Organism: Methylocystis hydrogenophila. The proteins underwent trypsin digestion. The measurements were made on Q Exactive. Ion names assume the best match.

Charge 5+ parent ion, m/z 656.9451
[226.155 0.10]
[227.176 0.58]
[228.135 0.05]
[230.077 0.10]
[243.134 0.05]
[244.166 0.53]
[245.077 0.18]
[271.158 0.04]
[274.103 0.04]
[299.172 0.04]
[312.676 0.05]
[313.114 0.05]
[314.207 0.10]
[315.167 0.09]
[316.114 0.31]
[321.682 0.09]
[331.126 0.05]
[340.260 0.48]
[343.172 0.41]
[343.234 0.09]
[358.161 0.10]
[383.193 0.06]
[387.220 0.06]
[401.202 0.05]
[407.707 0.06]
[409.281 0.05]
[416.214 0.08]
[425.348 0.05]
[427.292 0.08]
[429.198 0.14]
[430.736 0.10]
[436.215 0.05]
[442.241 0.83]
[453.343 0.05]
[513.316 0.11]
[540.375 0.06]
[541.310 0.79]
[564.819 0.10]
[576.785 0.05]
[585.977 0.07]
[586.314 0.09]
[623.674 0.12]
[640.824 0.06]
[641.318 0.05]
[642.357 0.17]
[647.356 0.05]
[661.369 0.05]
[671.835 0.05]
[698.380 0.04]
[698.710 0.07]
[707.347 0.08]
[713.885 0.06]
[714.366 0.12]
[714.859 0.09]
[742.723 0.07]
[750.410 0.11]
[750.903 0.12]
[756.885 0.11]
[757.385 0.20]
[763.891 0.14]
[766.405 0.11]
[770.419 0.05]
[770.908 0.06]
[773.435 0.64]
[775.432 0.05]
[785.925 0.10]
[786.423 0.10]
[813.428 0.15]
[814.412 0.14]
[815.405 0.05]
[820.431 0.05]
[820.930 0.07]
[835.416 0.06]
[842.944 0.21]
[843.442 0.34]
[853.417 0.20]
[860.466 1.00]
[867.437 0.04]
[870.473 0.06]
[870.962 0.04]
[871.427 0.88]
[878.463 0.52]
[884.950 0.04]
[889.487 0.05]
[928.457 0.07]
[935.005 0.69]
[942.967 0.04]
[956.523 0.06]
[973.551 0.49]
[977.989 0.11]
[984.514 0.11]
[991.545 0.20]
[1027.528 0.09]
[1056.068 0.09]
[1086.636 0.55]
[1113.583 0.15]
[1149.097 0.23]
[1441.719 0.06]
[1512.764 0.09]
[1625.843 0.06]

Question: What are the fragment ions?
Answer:
  244.166 y2
  343.234 y3
  889.487 y7
  750.410 y12(2+)
  785.925 y13(2+)
  842.944 y14(2+)
  878.463 y15(2+)
  585.977 y15(3+)
  935.005 y16(2+)
  623.674 y16(3+)
  991.545 y17(2+)
  661.369 y17(3+)
  1056.068 y18(2+)
  1113.583 y19(2+)
  742.723 y19(3+)
  1149.097 y20(2+)
  766.405 y20(3+)
  343.172 b3
  442.241 b4
  541.310 b5
  271.158 b5(2+)
  642.357 b6
  321.682 b6(2+)
  757.385 b7
  814.412 b8
  407.707 b8(2+)
  871.427 b9
  436.215 b9(2+)
  984.514 b10
  226.155 y2-18
  312.676 b6-18(2+)
  853.417 b9-18
  576.785 b12-18(2+)
  513.316 a5
  956.523 a10
  820.930 precursor(4+)
  227.176 int IL
  228.135 int GGI
  230.077 int DGG
  243.134 int EI
  245.077 int DE
  274.103 int TDG
  299.172 int LAN
  316.114 int ADE
  331.126 int TDGG
  358.161 int DEI
  429.198 int IADE
  586.314 y15(3+)+i
  786.423 y13(2+)+i
  843.442 y14(2+)+i

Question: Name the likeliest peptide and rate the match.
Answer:
- RADVVTDGGIADEILANAPLREDHYFVVPK | 0.99

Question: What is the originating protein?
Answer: Aspartyl/glutamyl-tRNA(Asn/Gln) amidotransferase subunit C (gatC, A0A3G8M5A7, Methylocystis rosea), residues 63 to 92.

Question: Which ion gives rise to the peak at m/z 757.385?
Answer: Identity of m/z 757.385: b7 - the first 7 residues (RADVVTD), charge 1+.

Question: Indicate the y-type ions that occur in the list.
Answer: y2, y3, y7, y12, y13, y14, y15, y16, y17, y18, y19 and y20.

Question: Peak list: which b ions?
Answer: b3, b4, b5, b6, b7, b8, b9 and b10.